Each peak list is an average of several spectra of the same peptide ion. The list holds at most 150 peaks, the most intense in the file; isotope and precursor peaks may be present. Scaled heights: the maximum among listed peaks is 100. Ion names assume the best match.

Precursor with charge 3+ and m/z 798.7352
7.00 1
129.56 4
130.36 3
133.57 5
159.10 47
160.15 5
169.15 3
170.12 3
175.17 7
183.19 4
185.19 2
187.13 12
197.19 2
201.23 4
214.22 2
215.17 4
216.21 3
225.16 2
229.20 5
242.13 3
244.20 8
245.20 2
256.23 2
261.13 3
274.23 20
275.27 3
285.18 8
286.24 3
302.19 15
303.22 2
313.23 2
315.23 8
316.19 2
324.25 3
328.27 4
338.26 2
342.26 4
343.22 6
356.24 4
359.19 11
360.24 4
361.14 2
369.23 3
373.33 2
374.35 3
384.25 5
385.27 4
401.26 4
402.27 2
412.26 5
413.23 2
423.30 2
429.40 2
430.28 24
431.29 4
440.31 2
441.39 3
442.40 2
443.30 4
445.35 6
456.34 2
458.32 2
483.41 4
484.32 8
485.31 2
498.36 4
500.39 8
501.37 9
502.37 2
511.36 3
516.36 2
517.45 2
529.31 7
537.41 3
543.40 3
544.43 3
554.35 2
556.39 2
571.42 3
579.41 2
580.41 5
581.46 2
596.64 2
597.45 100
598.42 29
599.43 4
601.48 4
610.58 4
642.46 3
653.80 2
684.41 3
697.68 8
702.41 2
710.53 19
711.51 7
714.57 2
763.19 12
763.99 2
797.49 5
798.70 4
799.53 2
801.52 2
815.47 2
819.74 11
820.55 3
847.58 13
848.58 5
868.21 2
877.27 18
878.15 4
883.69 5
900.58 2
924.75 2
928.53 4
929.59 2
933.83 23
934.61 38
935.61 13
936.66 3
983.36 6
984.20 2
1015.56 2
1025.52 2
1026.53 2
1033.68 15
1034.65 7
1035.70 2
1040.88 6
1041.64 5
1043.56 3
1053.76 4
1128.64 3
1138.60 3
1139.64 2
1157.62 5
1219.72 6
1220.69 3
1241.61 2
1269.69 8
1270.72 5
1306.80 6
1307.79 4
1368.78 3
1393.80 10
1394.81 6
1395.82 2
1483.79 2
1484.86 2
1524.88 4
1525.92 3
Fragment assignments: y1 = 175.17 | y2 = 274.23 | y4 = 500.39 | y5 = 597.45 | y6 = 710.53 | y7 = 847.58 | y8 = 934.61 | y9 = 1033.68 | y10 = 1219.72 | y11 = 1306.80 | y12 = 1393.80 | y13 = 1524.88 | y13²⁺ = 763.19 | y14²⁺ = 819.74 | y15²⁺ = 877.27 | y16²⁺ = 933.83 | b3 = 315.23 | b4 = 430.28 | b5 = 529.31 | b6 = 642.46 | y5-NH3 = 580.41 | b4-H2O = 412.26 | b5-H2O = 511.36 | b11-H2O = 1157.62 | a5 or b9²⁺ = 501.37 | immonium W = 159.10 | b4 13C = 431.29 | y5-NH3 13C = 581.46 | y5 13C = 598.42 | y6 13C = 711.51 | y7 13C = 848.58 | y8 13C = 935.61 | y9 13C = 1034.65 | y10 13C = 1220.69 | y11 13C = 1307.79 | y12 13C = 1394.81 | y13 13C = 1525.92
Peptide candidates:
#1 AGWDVLDLMSSWVSHLPPEVR - 99%
Monoisotopic mass: 2393.1838 Da | Residues whose order the peaks leave open: A1-W3, P18-E19

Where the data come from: The sample material stems from Zea mays. Fragmentation type: HCD. Low-resolution MS/MS; allow 0.5 m/z on fragment masses.